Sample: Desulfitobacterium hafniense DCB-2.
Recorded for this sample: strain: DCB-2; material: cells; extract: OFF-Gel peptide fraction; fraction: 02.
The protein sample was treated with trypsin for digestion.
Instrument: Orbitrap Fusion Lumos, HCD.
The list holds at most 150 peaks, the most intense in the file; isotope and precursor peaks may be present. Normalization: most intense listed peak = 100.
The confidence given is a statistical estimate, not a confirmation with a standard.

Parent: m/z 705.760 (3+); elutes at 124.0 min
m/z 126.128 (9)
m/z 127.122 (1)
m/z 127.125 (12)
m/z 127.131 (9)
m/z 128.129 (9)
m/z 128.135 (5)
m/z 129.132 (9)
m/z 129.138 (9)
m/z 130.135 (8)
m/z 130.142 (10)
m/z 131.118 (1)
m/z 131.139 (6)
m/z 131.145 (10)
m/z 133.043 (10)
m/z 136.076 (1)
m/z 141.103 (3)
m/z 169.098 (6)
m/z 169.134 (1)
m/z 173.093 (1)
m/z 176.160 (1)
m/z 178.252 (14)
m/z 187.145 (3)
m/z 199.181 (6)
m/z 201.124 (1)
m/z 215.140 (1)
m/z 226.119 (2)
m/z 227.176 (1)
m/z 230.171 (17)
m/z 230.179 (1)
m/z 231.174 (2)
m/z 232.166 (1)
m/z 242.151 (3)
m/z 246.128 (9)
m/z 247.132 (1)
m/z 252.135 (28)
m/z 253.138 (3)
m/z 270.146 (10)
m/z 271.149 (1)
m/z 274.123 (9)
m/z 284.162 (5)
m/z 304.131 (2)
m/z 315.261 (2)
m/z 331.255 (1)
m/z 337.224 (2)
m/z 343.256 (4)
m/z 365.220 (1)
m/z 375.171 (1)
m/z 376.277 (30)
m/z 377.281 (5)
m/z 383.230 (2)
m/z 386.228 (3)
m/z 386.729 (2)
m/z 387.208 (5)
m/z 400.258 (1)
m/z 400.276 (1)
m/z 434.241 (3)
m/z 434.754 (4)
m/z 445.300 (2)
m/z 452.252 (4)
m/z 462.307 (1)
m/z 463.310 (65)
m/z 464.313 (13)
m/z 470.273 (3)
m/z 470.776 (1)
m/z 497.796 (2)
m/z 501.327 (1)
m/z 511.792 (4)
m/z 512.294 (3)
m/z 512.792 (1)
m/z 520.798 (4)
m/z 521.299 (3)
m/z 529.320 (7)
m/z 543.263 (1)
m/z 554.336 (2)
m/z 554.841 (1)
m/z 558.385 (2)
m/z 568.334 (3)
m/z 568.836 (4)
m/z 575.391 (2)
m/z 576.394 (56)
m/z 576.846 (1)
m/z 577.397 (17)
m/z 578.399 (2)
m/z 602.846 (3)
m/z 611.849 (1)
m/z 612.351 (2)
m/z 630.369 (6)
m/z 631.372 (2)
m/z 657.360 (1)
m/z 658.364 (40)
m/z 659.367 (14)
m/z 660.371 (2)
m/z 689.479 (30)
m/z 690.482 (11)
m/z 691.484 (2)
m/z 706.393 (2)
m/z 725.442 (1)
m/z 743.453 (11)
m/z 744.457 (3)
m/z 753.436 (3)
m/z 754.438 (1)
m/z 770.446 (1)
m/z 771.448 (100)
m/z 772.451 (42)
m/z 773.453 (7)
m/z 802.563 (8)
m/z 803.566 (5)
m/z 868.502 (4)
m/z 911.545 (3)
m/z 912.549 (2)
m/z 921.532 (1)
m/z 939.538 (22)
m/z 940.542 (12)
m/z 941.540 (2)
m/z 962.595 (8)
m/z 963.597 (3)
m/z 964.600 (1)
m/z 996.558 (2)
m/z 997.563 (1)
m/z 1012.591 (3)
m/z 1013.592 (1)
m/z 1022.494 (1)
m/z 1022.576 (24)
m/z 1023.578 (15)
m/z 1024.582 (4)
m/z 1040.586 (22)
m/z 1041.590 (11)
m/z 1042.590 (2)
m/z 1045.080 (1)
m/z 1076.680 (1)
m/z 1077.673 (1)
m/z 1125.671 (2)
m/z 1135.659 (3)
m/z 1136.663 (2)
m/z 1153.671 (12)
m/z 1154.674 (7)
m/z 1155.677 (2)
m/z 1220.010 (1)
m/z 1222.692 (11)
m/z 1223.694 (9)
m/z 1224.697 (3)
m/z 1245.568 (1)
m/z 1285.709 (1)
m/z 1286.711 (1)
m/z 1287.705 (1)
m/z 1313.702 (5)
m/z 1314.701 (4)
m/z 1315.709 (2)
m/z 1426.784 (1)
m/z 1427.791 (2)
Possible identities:
* [TMT6plex]-IGEELPATLC[Carbamidomethyl]LIISK[TMT6plex] - 0.99
Modified residues: a TMT 6/10/11-plex tag on the N-terminus, carbamidomethylation on C10 and a TMT 6/10/11-plex tag on K15; Backbone bonds with an ion: 14 of 14; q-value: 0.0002; Protein: Glucose-6-phosphate isomerase (pgi, B8G1G1); Organism: Desulfitobacterium hafniense; Observed mass: 2114.258 Da; Residues the ladder does not order: none
Fragment matches:
126.128,reporter
127.122,reporter
127.125,reporter
127.131,reporter
128.129,reporter
128.135,reporter
129.132,reporter
129.138,reporter
130.135,reporter
130.142,reporter
131.139,reporter
131.145,reporter
133.043,immonium C(cam)
141.103,PA-CO internal
169.098,PA internal
173.093,AT internal
187.145,TL-CO internal
199.181,LI-CO internal
201.124,IS internal
215.140,TL internal
227.176,LI internal
230.171,whole tag
231.174,whole tag M+1
246.128,LC[Carbamidomethyl]-CO internal
247.132,LC[Carbamidomethyl]-CO internal M+1
252.135,PAT-H2O internal
253.138,PAT-H2O internal M+1
270.146,PAT internal
271.149,PAT internal M+1
274.123,LC[Carbamidomethyl] internal
315.261,a1
343.256,b1
375.171,TLC[Carbamidomethyl] internal
376.277,y1
377.281,y1 M+1
383.230,LPAT internal
387.208,LC[Carbamidomethyl]L internal
400.276,b2
445.300,y2-H2O
463.310,y2
464.313,y2 M+1
501.327,a3
529.320,b3
543.263,PATLC[Carbamidomethyl] internal
558.385,y3-H2O
576.394,y3
577.397,y3 M+1
578.399,y3 M+2
630.369,a4
631.372,a4 M+1
658.364,b4
659.367,b4 M+1
660.371,b4 M+2
689.479,y4
690.482,y4 M+1
691.484,y4 M+2
743.453,a5
744.457,a5 M+1
753.436,b5-H2O
754.438,b5-H2O M+1
771.448,b5
772.451,b5 M+1
773.453,b5 M+2
802.563,y5
803.566,y5 M+1
868.502,b6
911.545,a7
912.549,a7 M+1
921.532,b7-H2O
939.538,b7
940.542,b7 M+1
941.540,b7 M+2
962.595,y6
963.597,y6 M+1
964.600,y6 M+2
1012.591,a8
1013.592,a8 M+1
1022.576,b8-H2O
1023.578,b8-H2O M+1
1024.582,b8-H2O M+2
1040.586,b8
1041.590,b8 M+1
1042.590,b8 M+2
1125.671,a9
1135.659,b9-H2O
1136.663,b9-H2O M+1
1153.671,b9
1154.674,b9 M+1
1155.677,b9 M+2
1285.709,a10
1286.711,a10 M+1
1287.705,a10 M+2
1313.702,b10
1314.701,b10 M+1
1315.709,b10 M+2
1426.784,b11
1427.791,b11 M+1